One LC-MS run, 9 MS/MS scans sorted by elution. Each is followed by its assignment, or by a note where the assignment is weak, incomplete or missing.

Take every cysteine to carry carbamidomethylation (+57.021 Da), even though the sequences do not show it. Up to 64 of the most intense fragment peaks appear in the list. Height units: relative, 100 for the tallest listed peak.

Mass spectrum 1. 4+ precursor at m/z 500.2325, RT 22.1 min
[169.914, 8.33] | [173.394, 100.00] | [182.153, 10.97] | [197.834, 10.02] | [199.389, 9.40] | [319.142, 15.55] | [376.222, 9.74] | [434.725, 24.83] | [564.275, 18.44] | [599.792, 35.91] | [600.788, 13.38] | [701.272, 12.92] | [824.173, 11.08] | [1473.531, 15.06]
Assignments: 434.725 y8²⁺ | 564.275 y11²⁺ | 599.792 y12²⁺ | 701.272 b6
Candidates, best first:
  FHGPM[+15.9949]DVAMGAPGGDPNRR - 60%

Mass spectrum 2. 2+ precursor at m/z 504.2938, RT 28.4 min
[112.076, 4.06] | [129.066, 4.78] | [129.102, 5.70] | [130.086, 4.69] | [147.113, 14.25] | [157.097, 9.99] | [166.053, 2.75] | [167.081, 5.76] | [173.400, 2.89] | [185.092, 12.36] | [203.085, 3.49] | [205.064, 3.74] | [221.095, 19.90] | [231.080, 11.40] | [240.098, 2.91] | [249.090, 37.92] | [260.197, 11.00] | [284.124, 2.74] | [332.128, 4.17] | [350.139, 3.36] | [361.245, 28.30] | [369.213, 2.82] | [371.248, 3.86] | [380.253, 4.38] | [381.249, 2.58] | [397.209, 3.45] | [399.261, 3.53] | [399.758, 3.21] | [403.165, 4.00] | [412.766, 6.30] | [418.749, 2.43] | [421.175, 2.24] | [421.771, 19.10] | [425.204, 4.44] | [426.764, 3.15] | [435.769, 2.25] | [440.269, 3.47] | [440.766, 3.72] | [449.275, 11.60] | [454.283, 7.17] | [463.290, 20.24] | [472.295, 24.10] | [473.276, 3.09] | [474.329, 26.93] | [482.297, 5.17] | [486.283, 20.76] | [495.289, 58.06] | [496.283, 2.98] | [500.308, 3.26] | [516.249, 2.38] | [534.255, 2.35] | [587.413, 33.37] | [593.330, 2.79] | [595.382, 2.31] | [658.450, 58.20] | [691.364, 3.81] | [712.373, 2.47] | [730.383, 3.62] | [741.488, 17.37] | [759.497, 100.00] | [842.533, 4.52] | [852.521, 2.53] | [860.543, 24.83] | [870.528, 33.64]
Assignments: 147.113 y1 | 260.197 y2 | 361.245 y3 | 474.329 y4 | 587.413 y5 | 658.450 y6 | 759.497 y7 | 380.253 y7²⁺ | 860.543 y8 | 249.090 b2 | 350.139 b3 | 421.175 b4 | 534.255 b5 | 129.102 y1-H2O | 130.086 y1-NH3 | 741.488 y7-H2O | 371.248 y7-H2O²⁺ | 842.533 y8-H2O | 421.771 y8-H2O²⁺ | 185.092 b2-CH4SO | 231.080 b2-H2O | 332.128 b3-H2O | 403.165 b4-H2O | 516.249 b5-H2O | 730.383 b7-H2O | 221.095 a2 | 472.295 precursor-CH4SO²⁺ | 495.289 precursor-H2O²⁺ | 399.261 int(TALL)
Candidates, best first:
  M[+15.9949]TTALLTLK - 99%

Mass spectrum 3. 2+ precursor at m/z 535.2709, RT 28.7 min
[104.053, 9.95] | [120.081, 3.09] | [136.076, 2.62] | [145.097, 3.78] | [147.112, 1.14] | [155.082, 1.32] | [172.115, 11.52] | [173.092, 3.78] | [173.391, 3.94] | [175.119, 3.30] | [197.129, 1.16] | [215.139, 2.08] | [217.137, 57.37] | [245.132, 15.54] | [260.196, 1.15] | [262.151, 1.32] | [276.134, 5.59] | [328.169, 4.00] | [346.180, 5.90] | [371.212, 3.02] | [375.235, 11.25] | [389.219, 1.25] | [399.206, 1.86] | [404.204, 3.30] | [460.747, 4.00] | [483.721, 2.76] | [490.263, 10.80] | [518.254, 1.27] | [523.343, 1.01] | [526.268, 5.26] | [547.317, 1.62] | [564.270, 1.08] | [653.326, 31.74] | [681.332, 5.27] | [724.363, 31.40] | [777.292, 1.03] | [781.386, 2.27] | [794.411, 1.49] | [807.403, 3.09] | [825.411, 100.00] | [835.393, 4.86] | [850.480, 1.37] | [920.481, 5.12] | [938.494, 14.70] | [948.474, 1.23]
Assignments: 175.119 y1 | 262.151 y2 | 375.235 y3 | 490.263 y4 | 653.326 y5 | 724.363 y6 | 825.411 y7 | 938.494 y8 | 245.132 b2 | 346.180 b3 | 807.403 y7-H2O | 404.204 y7-H2O²⁺ | 920.481 y8-H2O | 460.747 y8-H2O²⁺ | 328.169 b3-H2O | 399.206 b4-H2O | 217.137 a2 | 526.268 precursor-H2O²⁺ | 145.097 int(TA-CO) | 155.082 int(TA-H2O) | 173.092 int(TA) | 197.129 int(LT-H2O) | 215.139 int(LT) | 104.053 M immonium | 136.076 Y immonium
Candidates, best first:
  MLTAYDLSR - 99%

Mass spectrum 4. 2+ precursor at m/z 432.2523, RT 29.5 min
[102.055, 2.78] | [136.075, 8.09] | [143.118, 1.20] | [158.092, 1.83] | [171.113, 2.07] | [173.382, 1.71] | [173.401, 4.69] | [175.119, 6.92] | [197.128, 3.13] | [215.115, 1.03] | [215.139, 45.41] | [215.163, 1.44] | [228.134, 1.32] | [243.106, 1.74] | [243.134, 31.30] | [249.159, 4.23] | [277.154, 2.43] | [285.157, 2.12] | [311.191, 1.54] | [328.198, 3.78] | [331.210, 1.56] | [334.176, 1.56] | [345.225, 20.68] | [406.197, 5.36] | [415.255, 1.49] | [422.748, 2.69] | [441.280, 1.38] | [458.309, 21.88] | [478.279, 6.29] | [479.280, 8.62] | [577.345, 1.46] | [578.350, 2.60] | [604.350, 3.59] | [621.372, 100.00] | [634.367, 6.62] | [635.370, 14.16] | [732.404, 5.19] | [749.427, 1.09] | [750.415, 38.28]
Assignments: 175.119 y1 | 345.225 y3 | 458.309 y4 | 621.372 y5 | 311.191 y5²⁺ | 750.415 y6 | 243.134 b2 | 406.197 b3 | 158.092 y1-NH3 | 328.198 y3-NH3 | 441.280 y4-NH3 | 604.350 y5-NH3 | 732.404 y6-H2O | 215.139 a2 | 143.118 int(LG-CO) | 171.113 int(LG) | 249.159 int(YL-CO) | 277.154 int(YL) | 334.176 int(YLG) | 102.055 E immonium | 136.075 Y immonium
Candidates, best first:
  LEYLGLR - 99%

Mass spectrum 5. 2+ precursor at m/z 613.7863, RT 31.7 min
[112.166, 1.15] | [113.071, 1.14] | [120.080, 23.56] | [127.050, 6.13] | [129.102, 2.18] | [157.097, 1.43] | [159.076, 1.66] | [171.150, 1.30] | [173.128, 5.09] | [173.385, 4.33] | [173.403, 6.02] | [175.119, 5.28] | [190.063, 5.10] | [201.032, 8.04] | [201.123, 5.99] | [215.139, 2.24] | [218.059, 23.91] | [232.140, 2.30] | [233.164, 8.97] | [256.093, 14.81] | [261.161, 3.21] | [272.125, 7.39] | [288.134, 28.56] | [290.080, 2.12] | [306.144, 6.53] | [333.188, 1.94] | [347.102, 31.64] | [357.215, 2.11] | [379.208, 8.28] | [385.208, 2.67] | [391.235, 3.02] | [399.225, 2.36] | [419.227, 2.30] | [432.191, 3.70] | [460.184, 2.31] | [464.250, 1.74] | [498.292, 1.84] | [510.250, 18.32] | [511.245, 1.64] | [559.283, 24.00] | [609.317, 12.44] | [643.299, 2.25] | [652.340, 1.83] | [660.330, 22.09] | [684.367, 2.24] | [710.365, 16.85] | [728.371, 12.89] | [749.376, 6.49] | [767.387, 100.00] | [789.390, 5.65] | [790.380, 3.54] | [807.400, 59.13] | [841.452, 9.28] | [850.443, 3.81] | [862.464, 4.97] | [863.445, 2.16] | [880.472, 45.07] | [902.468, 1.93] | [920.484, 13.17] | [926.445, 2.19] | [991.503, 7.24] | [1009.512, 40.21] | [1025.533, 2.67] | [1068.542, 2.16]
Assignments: 175.119 y1 | 232.140 y2 | 379.208 y3 | 510.250 y4 | 609.317 y5 | 710.365 y6 | 767.387 y7 | 880.472 y8 | 1009.512 y9 | 218.059 b2 | 347.102 b3 | 460.184 b4 | 749.376 y7-H2O | 862.464 y8-H2O | 863.445 y8-NH3 | 991.503 y9-H2O | 190.063 a2 | 432.191 a4 | 159.076 int(GT) | 173.128 int(TV-CO) | 201.123 int(TV) | 290.080 int(CE) | 120.080 F immonium
Candidates, best first:
  GCEIGTVMFGR - 99%
Further peaks fit a co-eluting peptide: GVDILLGGNPDR/2 at m/z 613.33, with 157.097 b2 | 272.125 b3 | 385.208 b4 | 498.292 b5 | 728.371 y7 | 841.452 y8

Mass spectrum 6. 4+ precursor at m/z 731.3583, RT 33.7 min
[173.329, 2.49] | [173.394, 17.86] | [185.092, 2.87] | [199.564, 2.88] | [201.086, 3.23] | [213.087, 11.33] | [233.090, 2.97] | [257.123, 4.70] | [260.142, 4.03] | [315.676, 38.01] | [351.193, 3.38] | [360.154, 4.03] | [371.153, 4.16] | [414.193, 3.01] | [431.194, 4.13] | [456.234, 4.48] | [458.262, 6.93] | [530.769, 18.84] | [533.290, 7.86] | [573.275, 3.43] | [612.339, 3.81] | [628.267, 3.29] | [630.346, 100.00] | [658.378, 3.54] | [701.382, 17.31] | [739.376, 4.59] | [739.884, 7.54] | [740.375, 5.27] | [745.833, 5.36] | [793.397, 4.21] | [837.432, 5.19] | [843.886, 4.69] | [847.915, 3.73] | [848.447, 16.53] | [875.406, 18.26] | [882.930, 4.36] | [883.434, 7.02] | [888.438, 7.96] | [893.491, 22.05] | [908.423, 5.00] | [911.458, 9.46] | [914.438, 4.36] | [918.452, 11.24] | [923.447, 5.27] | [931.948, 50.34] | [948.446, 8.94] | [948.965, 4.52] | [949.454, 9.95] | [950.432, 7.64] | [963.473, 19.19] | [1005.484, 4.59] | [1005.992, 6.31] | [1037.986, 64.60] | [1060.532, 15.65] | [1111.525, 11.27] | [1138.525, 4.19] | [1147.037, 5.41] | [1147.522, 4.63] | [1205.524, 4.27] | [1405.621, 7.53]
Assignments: 533.290 y5 | 630.346 y6 | 315.676 y6²⁺ | 701.382 y7 | 351.193 y7²⁺ | 848.447 y8 | 963.473 y9 | 1060.532 y10 | 530.769 y10²⁺ | 888.438 y24³⁺ | 260.142 b2 | 573.275 b5 | 1205.524 b10 | 1405.621 b12 | 875.406 b15²⁺ | 931.948 b16²⁺ | 1037.986 b18²⁺ | 1111.525 b19²⁺ | 1147.037 b20²⁺ | 458.262 y4-H2O | 612.339 y6-H2O | 1138.525 b20-NH3²⁺ | 185.092 int(PD-CO) | 213.087 int(PD) | 360.154 int(PDF) | 371.153 int(PGDT) | 431.194 int(PDFA)
Candidates, best first:
  MKPTDM[+15.9949]LDQESLKTDIPDFAPGDTLK - 90%

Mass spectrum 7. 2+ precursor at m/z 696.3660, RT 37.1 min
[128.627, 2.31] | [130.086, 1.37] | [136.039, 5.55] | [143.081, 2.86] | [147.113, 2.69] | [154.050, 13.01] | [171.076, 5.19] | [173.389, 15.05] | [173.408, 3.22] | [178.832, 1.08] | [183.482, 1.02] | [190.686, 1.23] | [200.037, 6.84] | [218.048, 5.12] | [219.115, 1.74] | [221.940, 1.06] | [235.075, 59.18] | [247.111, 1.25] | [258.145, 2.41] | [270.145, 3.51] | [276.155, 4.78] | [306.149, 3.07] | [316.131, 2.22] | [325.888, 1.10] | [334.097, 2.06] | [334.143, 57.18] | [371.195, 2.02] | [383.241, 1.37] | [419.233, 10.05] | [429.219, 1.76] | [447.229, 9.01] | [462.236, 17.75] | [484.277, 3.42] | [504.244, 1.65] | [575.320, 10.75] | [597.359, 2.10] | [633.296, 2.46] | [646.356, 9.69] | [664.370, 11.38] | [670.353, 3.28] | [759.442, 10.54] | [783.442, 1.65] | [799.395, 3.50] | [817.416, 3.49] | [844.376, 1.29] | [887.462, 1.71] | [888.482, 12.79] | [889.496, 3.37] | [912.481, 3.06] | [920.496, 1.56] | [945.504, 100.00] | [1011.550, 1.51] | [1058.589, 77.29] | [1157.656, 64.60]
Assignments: 147.113 y1 | 276.155 y2 | 462.236 y3 | 575.320 y4 | 646.356 y5 | 759.442 y6 | 888.482 y7 | 945.504 y8 | 1058.589 y9 | 1157.656 y10 | 235.075 b2 | 334.143 b3 | 447.229 b4 | 504.244 b5 | 633.296 b6 | 817.416 b8 | 130.086 y1-NH3 | 258.145 y2-H2O | 171.076 b2-CH4SO | 270.145 b3-CH4SO | 316.131 b3-H2O | 429.219 b4-H2O | 799.395 b8-H2O | 912.481 b9-H2O | 306.149 a3 | 419.233 a4 | 664.370 precursor-CH4SO²⁺ | 219.115 int(M[+15.9949]V-CO) | 247.111 int(M[+15.9949]V) | 371.195 int(GELA)
Candidates, best first:
  SM[+15.9949]VIGELALWEK - 99%

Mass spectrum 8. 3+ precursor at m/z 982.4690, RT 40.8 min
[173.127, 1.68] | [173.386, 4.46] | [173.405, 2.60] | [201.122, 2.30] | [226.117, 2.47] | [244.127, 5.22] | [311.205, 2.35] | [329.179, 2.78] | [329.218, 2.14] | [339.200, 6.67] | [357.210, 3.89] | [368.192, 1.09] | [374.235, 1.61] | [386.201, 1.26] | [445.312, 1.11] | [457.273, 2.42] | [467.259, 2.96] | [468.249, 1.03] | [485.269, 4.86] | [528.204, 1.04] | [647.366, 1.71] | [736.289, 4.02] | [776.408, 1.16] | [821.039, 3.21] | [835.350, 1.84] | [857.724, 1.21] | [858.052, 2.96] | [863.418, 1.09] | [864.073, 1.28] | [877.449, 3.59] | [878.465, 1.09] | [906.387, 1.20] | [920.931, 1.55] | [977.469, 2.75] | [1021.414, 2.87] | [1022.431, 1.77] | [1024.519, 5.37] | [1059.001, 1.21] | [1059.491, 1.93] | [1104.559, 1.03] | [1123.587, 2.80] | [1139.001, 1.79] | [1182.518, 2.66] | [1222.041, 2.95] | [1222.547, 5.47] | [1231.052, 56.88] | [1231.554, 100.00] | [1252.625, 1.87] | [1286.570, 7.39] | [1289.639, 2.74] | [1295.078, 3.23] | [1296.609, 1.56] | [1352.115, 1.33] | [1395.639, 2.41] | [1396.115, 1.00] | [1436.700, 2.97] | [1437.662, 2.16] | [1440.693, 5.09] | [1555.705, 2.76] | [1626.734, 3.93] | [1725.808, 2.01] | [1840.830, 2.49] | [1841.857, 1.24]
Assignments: 445.312 y4 | 647.366 y6 | 776.408 y7 | 877.449 y8 | 1024.519 y9 | 1123.587 y10 | 1252.625 y11 | 1440.693 y13 | 1555.705 y14 | 1626.734 y15 | 1725.808 y16 | 863.418 y16²⁺ | 1840.830 y17 | 920.931 y17²⁺ | 977.469 y18²⁺ | 1059.001 y19²⁺ | 1139.001 y20²⁺ | 1182.518 y21²⁺ | 1231.052 y22²⁺ | 1295.078 y23²⁺ | 244.127 b3 | 357.210 b4 | 485.269 b5 | 1222.041 y22-H2O²⁺ | 1222.547 y22-NH3²⁺ | 1286.570 y23-NH3²⁺ | 226.117 b3-H2O | 339.200 b4-H2O | 467.259 b5-H2O | 468.249 b5-NH3 | 457.273 a5 | 173.127 int(SL-CO) | 201.122 int(SL) | 329.179 int(SLQ) | 736.289 int(PSCYLD) | 1231.554 y22²⁺+i
Candidates, best first:
  GVSLQPSCYLDVADGMEVFTESDAVKK - 99%

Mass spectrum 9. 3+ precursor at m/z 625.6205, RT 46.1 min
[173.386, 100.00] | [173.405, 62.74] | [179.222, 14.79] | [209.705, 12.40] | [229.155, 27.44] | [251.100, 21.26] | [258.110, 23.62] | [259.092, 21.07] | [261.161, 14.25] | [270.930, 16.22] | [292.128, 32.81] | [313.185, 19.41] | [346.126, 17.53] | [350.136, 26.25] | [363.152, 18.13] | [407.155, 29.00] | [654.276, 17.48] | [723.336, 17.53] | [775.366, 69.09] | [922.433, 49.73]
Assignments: 363.152 y3 | 654.276 y5 | 313.185 b3 | 775.366 b7 | 922.433 b8 | 258.110 y2-H2O | 259.092 y2-NH3 | 346.126 y3-NH3 | 350.136 int(ADY) | 407.155 int(DYQ)
Candidates, best first:
  ALQAFDEFLADYQSQE - 90%

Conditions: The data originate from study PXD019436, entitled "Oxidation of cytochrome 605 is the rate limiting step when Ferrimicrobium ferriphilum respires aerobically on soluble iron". Species sampled: Ferrimicrobium acidiphilum DSM 19497. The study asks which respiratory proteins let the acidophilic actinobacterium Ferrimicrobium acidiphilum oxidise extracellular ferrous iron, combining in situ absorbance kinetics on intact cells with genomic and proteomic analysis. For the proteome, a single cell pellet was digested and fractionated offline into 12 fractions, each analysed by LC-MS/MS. The sample: run type: fraction series; strain: DSM 19497; material: cells; fraction: basic reverse phase fraction 10. Digested with trypsin. Spectra from Orbitrap Fusion, fragmentation method HCD.